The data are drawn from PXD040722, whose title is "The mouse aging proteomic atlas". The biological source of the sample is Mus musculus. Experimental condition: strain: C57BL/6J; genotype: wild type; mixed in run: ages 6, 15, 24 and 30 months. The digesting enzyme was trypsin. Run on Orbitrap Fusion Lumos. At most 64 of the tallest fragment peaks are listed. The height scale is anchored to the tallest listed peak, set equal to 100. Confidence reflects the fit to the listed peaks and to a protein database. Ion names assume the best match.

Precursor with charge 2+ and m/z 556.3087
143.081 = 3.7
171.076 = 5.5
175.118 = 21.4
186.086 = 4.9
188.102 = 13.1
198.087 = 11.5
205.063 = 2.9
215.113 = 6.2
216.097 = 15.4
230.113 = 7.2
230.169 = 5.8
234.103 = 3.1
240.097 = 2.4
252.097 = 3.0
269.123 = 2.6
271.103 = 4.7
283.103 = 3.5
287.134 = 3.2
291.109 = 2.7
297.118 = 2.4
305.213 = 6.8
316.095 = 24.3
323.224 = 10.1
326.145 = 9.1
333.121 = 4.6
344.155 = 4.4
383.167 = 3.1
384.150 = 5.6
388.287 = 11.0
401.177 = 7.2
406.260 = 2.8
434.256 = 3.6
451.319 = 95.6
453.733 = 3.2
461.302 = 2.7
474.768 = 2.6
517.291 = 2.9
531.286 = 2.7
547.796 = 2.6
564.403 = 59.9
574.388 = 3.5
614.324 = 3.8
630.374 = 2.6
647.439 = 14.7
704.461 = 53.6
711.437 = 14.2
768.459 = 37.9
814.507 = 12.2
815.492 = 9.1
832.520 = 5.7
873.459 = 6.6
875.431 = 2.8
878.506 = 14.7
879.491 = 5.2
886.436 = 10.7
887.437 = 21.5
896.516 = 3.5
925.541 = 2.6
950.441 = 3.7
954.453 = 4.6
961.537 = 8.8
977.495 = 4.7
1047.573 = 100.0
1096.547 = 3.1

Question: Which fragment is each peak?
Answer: y1+ +K(tmtpro) = 451.319, y2+ +L = 564.403, y3+ +M(ox) = 711.437, y4+ +G = 768.459, y5+ +Q = 896.516, b2+ +NT = 216.097, b3+ +Q = 344.155, b4+ +G = 401.177, y3-CH4SO+ = 647.439, y4-CH4SO+ = 704.461, y5-CH4SO+ = 832.520, y5-NH3+ = 879.491, b2-H2O+ = 198.087, b3-H2O+ = 326.145, b4-H2O+ = 383.167, b4-NH3+ = 384.150, a2+ = 188.102, p-NH3++ = 547.796, internal TQG-H2O = 269.123, internal TQG = 287.134, internal QGM(ox) = 333.121, intact tag = 305.213

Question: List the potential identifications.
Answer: NTQGM(ox)LK(tmtpro), probability 99%

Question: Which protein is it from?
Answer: Myosin-4 (Myh4, Q5SX39), residues 1649 to 1655.

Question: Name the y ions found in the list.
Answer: y1, y2, y3, y4 and y5.

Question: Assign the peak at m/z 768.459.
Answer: m/z 768.459, ion y4+, the last 4 residues (GMLK), charge 1+.

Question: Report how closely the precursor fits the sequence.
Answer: Theoretical m/z 556.3087; mass error +0.1 ppm.